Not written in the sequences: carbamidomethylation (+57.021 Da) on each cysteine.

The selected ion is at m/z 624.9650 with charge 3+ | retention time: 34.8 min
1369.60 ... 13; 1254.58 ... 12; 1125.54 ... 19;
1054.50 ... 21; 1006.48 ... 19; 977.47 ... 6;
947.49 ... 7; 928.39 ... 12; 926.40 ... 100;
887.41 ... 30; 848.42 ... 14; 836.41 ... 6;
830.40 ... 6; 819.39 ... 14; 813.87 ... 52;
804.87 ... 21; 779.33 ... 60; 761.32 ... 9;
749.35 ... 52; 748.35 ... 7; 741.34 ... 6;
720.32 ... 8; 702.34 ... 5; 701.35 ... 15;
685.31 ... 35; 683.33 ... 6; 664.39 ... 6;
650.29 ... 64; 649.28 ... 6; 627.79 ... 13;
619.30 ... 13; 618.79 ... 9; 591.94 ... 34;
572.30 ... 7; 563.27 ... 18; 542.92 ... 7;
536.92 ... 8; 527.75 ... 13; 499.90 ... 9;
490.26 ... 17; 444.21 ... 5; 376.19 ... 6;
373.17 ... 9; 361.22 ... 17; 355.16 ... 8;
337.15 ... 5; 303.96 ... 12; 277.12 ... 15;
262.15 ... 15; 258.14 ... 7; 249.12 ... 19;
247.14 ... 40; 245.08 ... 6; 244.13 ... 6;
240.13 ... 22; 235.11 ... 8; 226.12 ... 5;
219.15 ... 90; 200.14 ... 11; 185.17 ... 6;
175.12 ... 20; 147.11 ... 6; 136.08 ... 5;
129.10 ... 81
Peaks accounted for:
mz,ion
175.12,y1 +R
262.15,y2 +S
361.22,y3 +V
490.26,y4 +E
650.29,y5 +C
779.33,y6 +E
926.40,y7 +F
1054.50,y8 +K
527.75,y8²⁺
1125.54,y9 +A
563.27,y9²⁺
1254.58,y10 +E
627.79,y10²⁺
1369.60,y11 +D
685.31,y11²⁺
749.35,y12²⁺ +K
499.90,y12³⁺
813.87,y13²⁺ +E
542.92,y13³⁺
887.41,y14²⁺ +F
591.94,y14³⁺
247.14,b2 +VF
376.19,b3 +E
748.35,b6 +KDE
819.39,b7 +A
947.49,b8 +K
761.32,y6-H2O
618.79,y10-H2O²⁺
804.87,y13-H2O²⁺
244.13,b4-NH3²⁺
219.15,a2
200.14,AK internal
240.13,EK-H2O internal
245.08,DE internal
249.12,FE-CO internal
258.14,EK internal
277.12,FE internal
355.16,EKD-H2O internal
373.17,EKD internal
444.21,KDEA internal
Match: VFEKDEAKFECEVSR - almost certain
Error: +0.4 ppm; Explained intensity: 77%; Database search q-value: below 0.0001; From protein: Titin (Ttn, A2ASS6); Residues: 13640-13654; Observed mass: 1871.873 Da; Stretches of unproven order: none

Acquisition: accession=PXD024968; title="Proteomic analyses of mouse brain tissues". The sample was taken from Mus musculus. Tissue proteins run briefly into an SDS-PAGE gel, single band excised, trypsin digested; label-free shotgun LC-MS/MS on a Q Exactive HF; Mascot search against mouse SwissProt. Proteins were cut into peptides with trypsin. Run on Q Exactive HF, fragmented with HCD.